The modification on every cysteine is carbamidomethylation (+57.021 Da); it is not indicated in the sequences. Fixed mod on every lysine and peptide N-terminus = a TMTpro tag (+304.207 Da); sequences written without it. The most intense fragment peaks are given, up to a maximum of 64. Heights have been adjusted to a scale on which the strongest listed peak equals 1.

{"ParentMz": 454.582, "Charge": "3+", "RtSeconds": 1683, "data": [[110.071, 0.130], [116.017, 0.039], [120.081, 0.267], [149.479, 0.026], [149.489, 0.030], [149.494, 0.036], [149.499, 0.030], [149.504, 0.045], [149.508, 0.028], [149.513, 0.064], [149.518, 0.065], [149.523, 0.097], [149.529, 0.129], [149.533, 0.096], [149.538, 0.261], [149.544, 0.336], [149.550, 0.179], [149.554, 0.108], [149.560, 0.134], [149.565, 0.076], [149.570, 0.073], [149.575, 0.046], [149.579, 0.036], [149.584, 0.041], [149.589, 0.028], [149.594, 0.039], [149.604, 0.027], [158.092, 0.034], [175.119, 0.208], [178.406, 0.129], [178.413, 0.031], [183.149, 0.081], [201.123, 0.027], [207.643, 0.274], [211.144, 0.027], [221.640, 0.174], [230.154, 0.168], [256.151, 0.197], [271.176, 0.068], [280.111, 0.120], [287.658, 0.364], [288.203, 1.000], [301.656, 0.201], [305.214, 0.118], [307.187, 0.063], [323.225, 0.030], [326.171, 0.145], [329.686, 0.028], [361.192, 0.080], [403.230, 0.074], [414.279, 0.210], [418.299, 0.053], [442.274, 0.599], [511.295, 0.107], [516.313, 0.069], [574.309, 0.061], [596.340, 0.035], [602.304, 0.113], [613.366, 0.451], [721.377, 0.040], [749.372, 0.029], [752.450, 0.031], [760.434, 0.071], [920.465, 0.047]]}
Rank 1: HCFPLDIR (99%)
Modifications: only the fixed ones; Elemental formula: C55[13C]7H97N15[15N]2O15S; Theoretical neutral mass: 1360.7246 Da; Bond coverage: 7 of 7; From protein: Ubiquitin-like modifier-activating enzyme 6 (UBA6, A0AVT1); Residues: 720-727; Observed mass: 1360.724 Da; Residues whose order the peaks leave open: none
Peak annotations:
ion	m/z
y1	175.119
y2	288.203
y3	403.230
y4	516.313
y5	613.366
y5^2+	307.187
y6	760.434
y7	920.465
b1	442.274
b1^2+	221.640
b2	602.304
b2^2+	301.656
b3	749.372
y1-NH3	158.092
y2-NH3	271.176
y5-NH3	596.340
a1	414.279
a2	574.309
a3	721.377
int. PL-CO	183.149
int. PL	211.144
int. PLD	326.171
imm(H)	110.071
imm(F)	120.081
cleaved tag	305.214

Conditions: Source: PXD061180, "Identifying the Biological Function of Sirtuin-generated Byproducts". Source organism: Homo sapiens. Conditions of this sample: strain: HCT116; material: cell lysate; extract: soluble fraction after 48-58 °C heat gradient; multiplexed treatments: water control, O-acetyl-ADP-ribose, ADP-ribose, nicotinamide, NAD, AMP (1 mM each). Protein cleavage by trypsin. MS instrument: Orbitrap Fusion Lumos | fragmentation: HCD.